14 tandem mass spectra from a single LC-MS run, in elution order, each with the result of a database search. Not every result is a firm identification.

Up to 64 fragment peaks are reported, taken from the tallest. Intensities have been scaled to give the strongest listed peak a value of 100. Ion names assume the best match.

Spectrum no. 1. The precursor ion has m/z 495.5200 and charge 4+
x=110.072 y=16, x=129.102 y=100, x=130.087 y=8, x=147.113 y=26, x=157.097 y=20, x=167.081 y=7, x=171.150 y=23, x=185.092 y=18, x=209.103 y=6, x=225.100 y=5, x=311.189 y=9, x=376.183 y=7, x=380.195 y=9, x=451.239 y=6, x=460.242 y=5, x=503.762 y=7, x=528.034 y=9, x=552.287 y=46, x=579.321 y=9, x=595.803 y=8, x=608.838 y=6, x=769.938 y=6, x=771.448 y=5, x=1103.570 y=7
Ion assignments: 110.072 Imm-H | 129.102 y1-H2O | 130.087 y1-NH3 | 147.113 y1 | 157.097 int PS-CO | 167.081 int PS-H2O | 185.092 int PS | 209.103 int HA | 311.189 b5++ | 376.183 y3 | 380.195 int IEH | 451.239 y9-H2O++ | 460.242 y9++ | 503.762 y10++ | 552.287 y11++ | 595.803 y12++ | 771.448 b7-H2O | 1103.570 y11
Best match: IKIEHAPSPSSGGTLKNDK
Match probability: 90%
Runners-up: none close
Modified residues: none
Molecular formula: C85H143N25O29
Cleavages seen: 7 of 18
Species: Homo sapiens

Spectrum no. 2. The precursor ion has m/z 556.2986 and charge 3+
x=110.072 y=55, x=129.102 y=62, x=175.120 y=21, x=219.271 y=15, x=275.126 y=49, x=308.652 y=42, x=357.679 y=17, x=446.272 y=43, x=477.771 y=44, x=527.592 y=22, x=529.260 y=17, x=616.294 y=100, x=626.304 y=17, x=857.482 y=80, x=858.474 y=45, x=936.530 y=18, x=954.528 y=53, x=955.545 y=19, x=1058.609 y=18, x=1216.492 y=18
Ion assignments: 110.072 Imm-H | 175.120 y1 | 275.126 b2 | 308.652 b5++ | 446.272 y4 | 477.771 y9++ | 616.294 b5 | 857.482 y8 | 936.530 y9-H2O | 954.528 y9
Best match: HHLNNPPPSQVGLTR
Match probability: 90%
Runners-up: none close
Modified residues: none
Molecular formula: C72H115N25O21
Cleavages seen: 6 of 14
Species: Homo sapiens

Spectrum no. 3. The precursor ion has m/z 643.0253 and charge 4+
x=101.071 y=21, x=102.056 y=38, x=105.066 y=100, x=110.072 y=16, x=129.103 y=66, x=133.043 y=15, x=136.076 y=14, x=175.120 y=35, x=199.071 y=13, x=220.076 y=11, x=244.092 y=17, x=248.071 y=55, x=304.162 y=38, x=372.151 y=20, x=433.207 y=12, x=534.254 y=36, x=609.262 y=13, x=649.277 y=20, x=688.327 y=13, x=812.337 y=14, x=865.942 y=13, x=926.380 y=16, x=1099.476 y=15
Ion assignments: 101.071 Imm-Q | 102.056 Imm-E | 110.072 Imm-H | 133.043 Imm-C(cam) | 136.076 Imm-Y | 175.120 y1 | 220.076 a2 | 244.092 int NE | 248.071 b2 | 304.162 y2 | 372.151 int NEQ | 433.207 y3 | 534.254 y4 | 609.262 y10-H2O++ | 649.277 y5 | 812.337 y6 | 926.380 y7
Best match: SC[Carbamidomethyl]NEQIEESEKHTANYDTEER
Match probability: 90%
Runners-up: none close
Modified residues: carbamidomethylation on C2
Molecular formula: C102H157N31O45S
Cleavages seen: 8 of 20
Species: Homo sapiens

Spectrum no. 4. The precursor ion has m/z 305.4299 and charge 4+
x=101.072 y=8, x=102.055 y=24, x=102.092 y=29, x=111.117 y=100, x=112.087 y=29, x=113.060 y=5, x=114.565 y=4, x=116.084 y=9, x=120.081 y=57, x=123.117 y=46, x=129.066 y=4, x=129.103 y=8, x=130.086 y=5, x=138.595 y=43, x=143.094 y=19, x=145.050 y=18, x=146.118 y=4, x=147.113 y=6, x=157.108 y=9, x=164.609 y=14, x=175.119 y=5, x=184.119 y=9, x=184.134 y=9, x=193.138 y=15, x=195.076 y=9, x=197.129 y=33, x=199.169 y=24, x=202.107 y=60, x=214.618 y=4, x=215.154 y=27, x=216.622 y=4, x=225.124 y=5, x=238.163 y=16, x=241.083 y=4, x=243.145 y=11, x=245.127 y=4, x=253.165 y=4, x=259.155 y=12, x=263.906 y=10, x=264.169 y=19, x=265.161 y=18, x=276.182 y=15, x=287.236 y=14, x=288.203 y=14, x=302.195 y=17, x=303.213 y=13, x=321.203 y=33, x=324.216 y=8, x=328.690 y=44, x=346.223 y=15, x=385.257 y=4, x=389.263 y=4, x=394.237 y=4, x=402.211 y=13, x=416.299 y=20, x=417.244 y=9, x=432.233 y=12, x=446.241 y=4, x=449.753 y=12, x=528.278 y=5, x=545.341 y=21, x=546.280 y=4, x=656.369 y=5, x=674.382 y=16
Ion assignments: 101.072 Imm-Q | 102.055 Imm-E | 112.087 Imm-R-NH3 | 120.081 Imm-F | 129.103 y1-H2O | 130.086 y1-NH3 | 147.113 y1 | 216.622 b3++ | 264.169 y4-H2O++ | 276.182 a2 | 303.213 y2 | 328.690 y5-H2O++ | 394.237 y6++ | 416.299 y3 | 432.233 b3 | 449.753 y7-NH3++ | 528.278 int EELR | 545.341 y4 | 656.369 y5-H2O | 674.382 y5
Best match: RFQLEELRK
Match probability: 99%
Runners-up: none close
Modified residues: none
Molecular formula: C54H91N17O15
Cleavages seen: 6 of 8
Species: Homo sapiens

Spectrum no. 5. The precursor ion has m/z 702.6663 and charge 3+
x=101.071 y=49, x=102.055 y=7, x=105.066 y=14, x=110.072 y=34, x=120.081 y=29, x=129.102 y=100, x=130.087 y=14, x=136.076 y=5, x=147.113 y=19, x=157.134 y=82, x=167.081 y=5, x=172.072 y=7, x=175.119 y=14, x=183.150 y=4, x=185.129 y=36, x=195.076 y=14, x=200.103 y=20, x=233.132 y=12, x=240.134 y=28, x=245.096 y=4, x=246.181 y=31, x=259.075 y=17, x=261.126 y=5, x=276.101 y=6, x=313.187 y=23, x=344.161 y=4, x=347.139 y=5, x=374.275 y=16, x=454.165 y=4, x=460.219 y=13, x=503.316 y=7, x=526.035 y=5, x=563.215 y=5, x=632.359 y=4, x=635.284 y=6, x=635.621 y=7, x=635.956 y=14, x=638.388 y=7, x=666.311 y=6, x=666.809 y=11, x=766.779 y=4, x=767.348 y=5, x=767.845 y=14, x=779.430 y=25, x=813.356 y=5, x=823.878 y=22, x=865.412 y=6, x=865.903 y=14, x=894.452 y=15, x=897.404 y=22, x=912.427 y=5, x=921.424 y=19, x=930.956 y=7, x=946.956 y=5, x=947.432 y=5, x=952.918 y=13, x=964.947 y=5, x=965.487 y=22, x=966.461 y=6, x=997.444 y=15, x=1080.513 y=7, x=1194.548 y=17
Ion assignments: 101.071 Imm-Q | 102.055 Imm-E | 110.072 Imm-H | 120.081 Imm-F | 129.102 y1-H2O | 130.087 y1-NH3 | 147.113 y1 | 157.134 a2 | 185.129 b2 | 200.103 int AQ | 233.132 int M[Oxidation]I-CO | 246.181 y2 | 261.126 int M[Oxidation]I | 276.101 int QM[Oxidation] | 313.187 b3 | 347.139 int AQM[Oxidation] | 374.275 y3 | 454.165 int SDHN | 460.219 b4 | 503.316 y4 | 632.359 y5 | 666.311 y11++ | 767.348 y13++ | 779.430 y6 | 823.878 y14++ | 894.452 y7 | 897.404 y15++ | 912.427 b8 | 952.918 y16-NH3++ | 965.487 y8 | 1080.513 y9 | 1194.548 y10
Best match: LAQM[Oxidation]ISDHNDADFEEKVK
Match probability: 99%
Runners-up: none close
Modified residues: oxidation on M4
Molecular formula: C89H140N24O33S
Cleavages seen: 15 of 17
Species: Homo sapiens

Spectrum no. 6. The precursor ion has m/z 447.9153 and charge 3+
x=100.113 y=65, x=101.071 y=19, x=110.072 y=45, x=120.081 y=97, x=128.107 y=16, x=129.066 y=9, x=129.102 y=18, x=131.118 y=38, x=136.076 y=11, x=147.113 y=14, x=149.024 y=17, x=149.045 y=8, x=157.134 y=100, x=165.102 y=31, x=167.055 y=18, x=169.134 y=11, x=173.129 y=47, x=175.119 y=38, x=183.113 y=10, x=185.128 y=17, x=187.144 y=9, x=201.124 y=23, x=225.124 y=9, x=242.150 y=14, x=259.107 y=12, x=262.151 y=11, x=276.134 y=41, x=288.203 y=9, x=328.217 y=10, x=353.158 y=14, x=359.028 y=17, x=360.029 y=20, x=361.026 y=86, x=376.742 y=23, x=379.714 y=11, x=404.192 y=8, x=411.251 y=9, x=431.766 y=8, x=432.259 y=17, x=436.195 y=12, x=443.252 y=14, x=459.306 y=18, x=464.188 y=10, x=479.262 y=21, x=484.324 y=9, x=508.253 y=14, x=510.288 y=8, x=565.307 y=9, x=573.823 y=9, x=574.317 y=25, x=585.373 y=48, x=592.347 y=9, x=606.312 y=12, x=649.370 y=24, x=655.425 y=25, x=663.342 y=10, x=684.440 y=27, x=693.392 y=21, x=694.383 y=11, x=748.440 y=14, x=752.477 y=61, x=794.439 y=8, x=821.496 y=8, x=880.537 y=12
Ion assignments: 101.071 Imm-Q | 110.072 Imm-H | 175.119 y1 | 225.124 b2-NH3 | 242.150 b2 | 288.203 y2 | 411.251 y7-CH4SO++ | 443.252 y7++ | 484.324 y4-CH4SO | 585.373 y5-CH4SO | 606.312 y10-NH3++ | 649.370 y5 | 684.440 y6-CH4SO | 748.440 y6 | 821.496 y7-CH4SO
Best match: LQTNHVTM[Oxidation]LLR
Match probability: 90%
Runners-up: none close
Modified residues: oxidation on M8
Molecular formula: C57H100N18O17S
Cleavages seen: 6 of 10
Species: Homo sapiens

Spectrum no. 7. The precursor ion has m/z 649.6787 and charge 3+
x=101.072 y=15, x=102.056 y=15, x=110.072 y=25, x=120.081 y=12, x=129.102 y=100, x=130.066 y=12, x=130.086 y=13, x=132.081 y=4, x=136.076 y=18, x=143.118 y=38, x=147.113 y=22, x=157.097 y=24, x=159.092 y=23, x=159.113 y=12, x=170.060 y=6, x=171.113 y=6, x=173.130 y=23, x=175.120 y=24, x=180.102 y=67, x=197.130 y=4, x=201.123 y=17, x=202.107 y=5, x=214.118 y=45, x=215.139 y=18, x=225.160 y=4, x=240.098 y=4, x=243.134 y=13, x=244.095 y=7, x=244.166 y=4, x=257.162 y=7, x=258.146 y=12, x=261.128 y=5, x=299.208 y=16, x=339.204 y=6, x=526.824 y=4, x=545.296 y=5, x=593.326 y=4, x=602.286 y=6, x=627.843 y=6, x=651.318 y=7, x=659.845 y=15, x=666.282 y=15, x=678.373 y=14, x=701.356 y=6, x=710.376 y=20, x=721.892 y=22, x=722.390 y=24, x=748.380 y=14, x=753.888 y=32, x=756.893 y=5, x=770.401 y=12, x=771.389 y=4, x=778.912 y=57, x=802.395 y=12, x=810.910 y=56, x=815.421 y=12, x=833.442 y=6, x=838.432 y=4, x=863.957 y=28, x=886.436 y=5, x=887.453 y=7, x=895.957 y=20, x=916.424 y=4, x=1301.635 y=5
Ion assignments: 101.072 Imm-Q | 129.102 a2 | 157.097 b2 | 175.120 y1 | 214.118 b3 | 545.296 y9++ | 659.845 y11++ | 678.373 y12-CH4SO++ | 710.376 y12++ | 721.892 y13-CH4SO++ | 722.390 y13-CH4SO++ 13C | 753.888 y13++ | 778.912 y14-CH4SO++ | 802.395 y14-NH3++ | 810.910 y14++ | 887.453 y16-NH3++ | 895.957 y16++
Best match: GVGLNSTTQSVLSRPM[Oxidation]QR
Match probability: 90%
Runners-up: none close
Modified residues: oxidation on M16
Molecular formula: C79H139N27O28S
Cleavages seen: 8 of 17
Species: Homo sapiens

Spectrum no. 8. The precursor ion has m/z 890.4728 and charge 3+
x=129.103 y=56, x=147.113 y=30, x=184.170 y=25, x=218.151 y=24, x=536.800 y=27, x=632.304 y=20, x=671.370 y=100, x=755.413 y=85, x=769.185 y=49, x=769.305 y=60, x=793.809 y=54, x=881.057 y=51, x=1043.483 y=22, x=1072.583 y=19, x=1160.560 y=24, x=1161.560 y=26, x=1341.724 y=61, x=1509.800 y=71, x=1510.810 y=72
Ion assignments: 129.103 y1-H2O | 147.113 y1 | 218.151 y2 | 536.800 y10++ | 632.304 b6 | 671.370 y13++ | 755.413 y15++ | 1043.483 b11-H2O | 1072.583 y10 | 1160.560 b12 | 1161.560 b24-NH3++ | 1341.724 y13 | 1509.800 y15 | 1510.810 y15 13C
Best match: VKDM[Oxidation]AAPGTSSVPAPTAGNAEKLEIAK
Match probability: 60%
Runners-up: another sequence or form - 40%

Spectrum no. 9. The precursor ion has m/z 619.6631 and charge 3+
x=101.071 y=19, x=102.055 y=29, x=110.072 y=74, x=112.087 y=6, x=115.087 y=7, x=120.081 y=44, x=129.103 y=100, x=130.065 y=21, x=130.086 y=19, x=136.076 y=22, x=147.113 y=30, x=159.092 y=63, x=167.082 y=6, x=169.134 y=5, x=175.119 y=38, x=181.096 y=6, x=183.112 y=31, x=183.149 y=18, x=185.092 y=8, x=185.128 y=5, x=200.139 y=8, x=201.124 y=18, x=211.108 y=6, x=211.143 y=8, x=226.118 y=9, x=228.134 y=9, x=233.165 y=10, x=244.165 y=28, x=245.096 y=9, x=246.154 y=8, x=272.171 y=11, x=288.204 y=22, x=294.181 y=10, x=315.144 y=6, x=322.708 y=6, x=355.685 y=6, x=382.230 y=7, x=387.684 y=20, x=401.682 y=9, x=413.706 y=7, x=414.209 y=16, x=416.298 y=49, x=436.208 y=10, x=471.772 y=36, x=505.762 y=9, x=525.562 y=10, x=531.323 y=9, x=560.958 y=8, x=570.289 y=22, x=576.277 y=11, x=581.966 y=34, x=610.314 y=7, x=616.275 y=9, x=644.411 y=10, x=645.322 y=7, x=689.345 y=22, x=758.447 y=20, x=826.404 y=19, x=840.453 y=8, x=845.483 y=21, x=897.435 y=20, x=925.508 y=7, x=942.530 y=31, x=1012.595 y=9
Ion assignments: 102.055 Imm-E | 112.087 Imm-R-NH3 | 129.103 y1-H2O | 130.086 y1-NH3 | 147.113 y1 | 159.092 Imm-W | 183.149 a2 | 200.139 y3-NH3++ | 211.143 b2 | 294.181 b3-CH4SO | 322.708 y5++ | 416.298 y3 | 471.772 y8++ | 531.323 y4 | 581.966 y14+++ | 616.275 int PM[Oxidation]NKE | 644.411 y5 | 758.447 y6 | 845.483 y7 | 897.435 b7-H2O | 925.508 y8-NH3 | 942.530 y8
Best match: LPM[Oxidation]NKEWPSNLDLRK
Match probability: 99%
Runners-up: none close
Modified residues: oxidation on M3
Molecular formula: C82H133N23O24S
Cleavages seen: 9 of 14
Species: Homo sapiens

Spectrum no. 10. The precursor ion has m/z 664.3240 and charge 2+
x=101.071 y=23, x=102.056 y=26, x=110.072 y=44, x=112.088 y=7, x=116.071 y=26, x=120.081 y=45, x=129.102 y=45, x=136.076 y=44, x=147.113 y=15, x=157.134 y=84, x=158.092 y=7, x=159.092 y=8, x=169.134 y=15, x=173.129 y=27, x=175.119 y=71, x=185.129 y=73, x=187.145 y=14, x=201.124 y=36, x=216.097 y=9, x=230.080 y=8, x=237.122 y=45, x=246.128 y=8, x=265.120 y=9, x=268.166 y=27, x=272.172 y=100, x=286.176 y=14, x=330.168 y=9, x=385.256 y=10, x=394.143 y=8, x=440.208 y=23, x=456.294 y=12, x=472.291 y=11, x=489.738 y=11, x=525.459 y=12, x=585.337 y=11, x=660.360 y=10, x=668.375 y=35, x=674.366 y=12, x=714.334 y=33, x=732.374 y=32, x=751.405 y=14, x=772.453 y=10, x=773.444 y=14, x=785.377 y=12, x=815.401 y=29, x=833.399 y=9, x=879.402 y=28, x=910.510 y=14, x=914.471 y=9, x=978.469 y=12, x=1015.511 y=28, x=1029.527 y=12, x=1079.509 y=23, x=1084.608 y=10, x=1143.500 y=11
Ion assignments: 102.056 Imm-E | 112.088 Imm-R-NH3 | 136.076 Imm-Y | 157.134 a2 | 158.092 y1-NH3 | 175.119 y1 | 185.129 b2 | 237.122 int TY-CO | 265.120 int TY | 268.166 b3-H2O | 272.172 y2 | 286.176 b3 | 385.256 y3 | 440.208 y7++ | 456.294 y4 | 585.337 y5 | 668.375 y6-CH4SO | 732.374 y6 | 879.402 y7 | 978.469 y8-CH4SO
Best match: ALTYM[Oxidation]M[Oxidation]EALPR
Match probability: 99%
Runners-up: none close
Modified residues: oxidation on M5 and oxidation on M6
Molecular formula: C57H94N14O18S2
Cleavages seen: 9 of 10
Species: Homo sapiens

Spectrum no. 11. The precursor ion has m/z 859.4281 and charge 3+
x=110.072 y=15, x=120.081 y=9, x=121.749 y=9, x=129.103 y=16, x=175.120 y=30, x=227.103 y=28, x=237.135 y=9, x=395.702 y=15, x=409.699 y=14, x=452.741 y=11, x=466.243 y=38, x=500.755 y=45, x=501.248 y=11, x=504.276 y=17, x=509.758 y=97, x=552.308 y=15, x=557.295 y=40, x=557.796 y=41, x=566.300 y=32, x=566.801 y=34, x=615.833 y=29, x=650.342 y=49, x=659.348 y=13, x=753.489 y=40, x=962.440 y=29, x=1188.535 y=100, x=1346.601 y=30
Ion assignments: 110.072 Imm-H | 175.120 y1 | 227.103 int PE | 409.699 b7++ | 466.243 b8++ | 500.755 b9-H2O++ | 501.248 b9-NH3++ | 504.276 y4 | 509.758 b9++ | 557.295 b10-H2O++ | 557.796 b10-H2O++ 13C | 566.300 b10++ | 566.801 b10++ 13C | 615.833 b11++ | 650.342 b12-H2O++ | 659.348 b12++ | 962.440 y8 | 1188.535 y10 | 1346.601 y12
Best match: NPDRPTHLSLVSAPEVEDDSLER
Match probability: 90%
Runners-up: none close
Modified residues: none
Molecular formula: C108H174N32O41
Cleavages seen: 10 of 22
Species: Homo sapiens

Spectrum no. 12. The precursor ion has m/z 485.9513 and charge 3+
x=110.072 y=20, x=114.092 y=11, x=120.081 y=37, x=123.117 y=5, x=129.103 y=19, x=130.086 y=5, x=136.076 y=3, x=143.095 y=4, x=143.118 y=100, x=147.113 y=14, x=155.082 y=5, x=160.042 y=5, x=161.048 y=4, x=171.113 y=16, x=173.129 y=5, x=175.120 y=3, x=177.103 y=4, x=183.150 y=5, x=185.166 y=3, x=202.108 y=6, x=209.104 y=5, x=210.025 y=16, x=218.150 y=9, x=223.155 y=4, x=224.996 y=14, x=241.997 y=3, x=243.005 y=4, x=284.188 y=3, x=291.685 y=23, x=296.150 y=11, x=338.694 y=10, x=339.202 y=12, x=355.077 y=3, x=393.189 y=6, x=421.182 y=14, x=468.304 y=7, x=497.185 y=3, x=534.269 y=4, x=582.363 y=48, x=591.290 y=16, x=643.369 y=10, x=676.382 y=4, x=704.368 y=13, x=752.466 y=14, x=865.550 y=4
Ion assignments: 110.072 Imm-H | 129.103 y1-H2O | 130.086 y1-NH3 | 143.118 a2 | 147.113 y1 | 155.082 int PG | 171.113 b2 | 209.104 int AH | 218.150 y2 | 291.685 y6++ | 296.150 b6++ | 339.202 int PGLA | 421.182 int PDAH | 534.269 int PDAHL | 582.363 y6 | 591.290 b6 | 643.369 y13++ | 676.382 a7 | 704.368 b7 | 752.466 y8 | 865.550 y9
Best match: GLPDAHLGLPPGLAK
Match probability: 90%
Runners-up: none close
Modified residues: none
Molecular formula: C67H110N18O18
Cleavages seen: 6 of 14
Species: Homo sapiens

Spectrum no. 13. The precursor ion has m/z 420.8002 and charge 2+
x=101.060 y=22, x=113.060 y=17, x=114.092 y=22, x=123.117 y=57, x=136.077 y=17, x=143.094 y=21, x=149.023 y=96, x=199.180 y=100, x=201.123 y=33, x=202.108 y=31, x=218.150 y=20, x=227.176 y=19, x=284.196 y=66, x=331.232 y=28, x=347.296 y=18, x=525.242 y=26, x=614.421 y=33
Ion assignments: 199.180 a2 | 201.123 y2-NH3 | 218.150 y2 | 227.176 b2 | 284.196 b3 | 331.232 y3 | 614.421 y6
Best match: LLGIILAK
Match probability: 98%
Runners-up: none close
Modified residues: none
Molecular formula: C41H77N9O9
Cleavages seen: 4 of 7
Species: Homo sapiens

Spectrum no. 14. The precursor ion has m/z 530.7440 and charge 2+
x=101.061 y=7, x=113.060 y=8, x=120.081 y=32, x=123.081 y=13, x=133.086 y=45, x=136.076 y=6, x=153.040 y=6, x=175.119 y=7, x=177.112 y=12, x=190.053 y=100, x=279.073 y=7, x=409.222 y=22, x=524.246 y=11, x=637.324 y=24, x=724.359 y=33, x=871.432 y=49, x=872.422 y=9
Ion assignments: 120.081 Imm-F | 175.119 y1 | 190.053 b1 | 409.222 y3 | 524.246 y4 | 637.324 y5 | 724.359 y6 | 871.432 y7
Best match: [Acetyl]-M[Oxidation]FSLDSFR
Match probability: 99%
Runners-up: none close
Modified residues: acetylation on the N-terminus and oxidation on M1
Molecular formula: C47H69N11O15S
Cleavages seen: 6 of 7
Species: Homo sapiens

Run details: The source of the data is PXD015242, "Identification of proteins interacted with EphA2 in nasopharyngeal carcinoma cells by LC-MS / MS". Organism: Homo sapiens. Peptides were produced with trypsin as the protease. Tandem mass spectra were obtained on Q Exactive by means of HCD fragmentation.